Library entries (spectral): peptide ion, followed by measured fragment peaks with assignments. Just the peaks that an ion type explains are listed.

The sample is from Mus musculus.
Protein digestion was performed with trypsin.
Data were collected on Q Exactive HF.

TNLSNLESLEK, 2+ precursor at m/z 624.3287
* 130.086;199 [y1-NH3]
* 147.113;206 [y1]
* 199.071;130 [b2-NH3]
* 200.139;87 [int NL-CO]
* 201.123;128 [int LS]
* 216.098;1000 [b2]
* 228.134;99 [int NL]
* 258.145;107 [y2-H2O]
* 276.155;114 [y2]
* 312.155;71 [b3-NH3]
* 315.166;55 [int NLS]
* 329.180;128 [b3]
* 389.238;55 [y3]
* 444.208;56 [int SNLE]
* 476.270;283 [y4]
* 605.315;248 [y5]
* 718.400;196 [y6]
* 832.441;314 [y7]
* 901.464;61 [y8-H2O]
* 919.473;758 [y8]
* 1032.556;370 [y9]
Assignment confidence: secure